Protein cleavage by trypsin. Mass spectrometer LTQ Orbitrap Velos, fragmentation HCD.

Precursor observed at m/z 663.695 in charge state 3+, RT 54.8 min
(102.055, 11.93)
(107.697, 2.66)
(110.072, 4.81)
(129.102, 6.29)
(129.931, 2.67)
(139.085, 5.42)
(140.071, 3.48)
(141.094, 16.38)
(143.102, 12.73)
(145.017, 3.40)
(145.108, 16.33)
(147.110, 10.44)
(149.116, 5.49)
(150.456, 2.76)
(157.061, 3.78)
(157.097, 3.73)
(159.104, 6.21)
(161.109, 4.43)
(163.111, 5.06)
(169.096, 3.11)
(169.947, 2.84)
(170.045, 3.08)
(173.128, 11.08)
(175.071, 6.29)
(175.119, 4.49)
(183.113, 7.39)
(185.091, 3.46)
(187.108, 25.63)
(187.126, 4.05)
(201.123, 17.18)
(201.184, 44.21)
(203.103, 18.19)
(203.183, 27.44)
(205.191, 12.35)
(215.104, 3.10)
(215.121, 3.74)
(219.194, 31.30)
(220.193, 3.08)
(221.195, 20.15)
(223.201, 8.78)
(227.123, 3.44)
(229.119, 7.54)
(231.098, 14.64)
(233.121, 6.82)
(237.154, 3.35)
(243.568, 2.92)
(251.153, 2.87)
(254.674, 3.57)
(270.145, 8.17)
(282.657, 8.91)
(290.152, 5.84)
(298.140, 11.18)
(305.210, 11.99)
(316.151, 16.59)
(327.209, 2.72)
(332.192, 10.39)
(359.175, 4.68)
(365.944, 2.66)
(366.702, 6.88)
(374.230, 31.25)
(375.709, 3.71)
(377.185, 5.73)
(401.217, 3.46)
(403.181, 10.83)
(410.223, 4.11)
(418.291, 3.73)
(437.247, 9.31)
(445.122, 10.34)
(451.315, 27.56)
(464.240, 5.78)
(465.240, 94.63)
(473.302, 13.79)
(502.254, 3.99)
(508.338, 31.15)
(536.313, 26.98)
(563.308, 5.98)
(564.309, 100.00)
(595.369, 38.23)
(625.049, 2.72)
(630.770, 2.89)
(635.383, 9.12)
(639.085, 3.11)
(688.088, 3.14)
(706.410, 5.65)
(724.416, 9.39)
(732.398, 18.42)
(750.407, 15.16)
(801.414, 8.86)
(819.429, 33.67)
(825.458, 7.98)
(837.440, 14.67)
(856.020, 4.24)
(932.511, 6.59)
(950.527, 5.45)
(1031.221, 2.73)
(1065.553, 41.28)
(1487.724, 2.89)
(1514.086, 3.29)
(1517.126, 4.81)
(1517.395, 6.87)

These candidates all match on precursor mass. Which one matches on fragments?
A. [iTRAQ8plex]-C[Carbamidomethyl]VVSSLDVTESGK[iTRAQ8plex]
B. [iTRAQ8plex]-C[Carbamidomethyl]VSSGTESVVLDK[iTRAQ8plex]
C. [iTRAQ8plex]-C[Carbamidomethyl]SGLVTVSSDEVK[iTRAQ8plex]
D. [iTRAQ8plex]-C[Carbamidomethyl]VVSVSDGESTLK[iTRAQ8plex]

A - [iTRAQ8plex]-C[Carbamidomethyl]VVSSLDVTESGK[iTRAQ8plex]. Per candidate, the matched b and y ions number 12 for A, 3 for B, 2 for C and 4 for D.

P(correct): 99%
Fragment assignments: y1 451.315 | y2 508.338 | y2++ 254.674 | y3 595.369 | y4 724.416 | y5 825.458 | b1 465.240 | b2 564.309 | b4 750.407 | b5 837.440 | b6 950.527 | b7 1065.553 | y4-H2O 706.410 | b4-H2O 732.398 | b5-H2O 819.429 | b6-H2O 932.511 | a1 437.247 | a2 536.313 | a3 635.383 | int(SS-H2O) 157.061 | int(VS-H2O) 169.096 | int(SL-CO) 173.128 | int(SS) 175.071 | int(SL-H2O) 183.113 | int(VS) 187.108 | int(SL) 201.123 | int(TE-CO) 203.103 | int(DV) 215.104 | int(LD) 229.119 | int(TE) 231.098 | int(SLD-H2O) 298.140 | int(SLD) 316.151 | int(SSLD) 403.181 | imm. E 102.055 | intact tag 305.210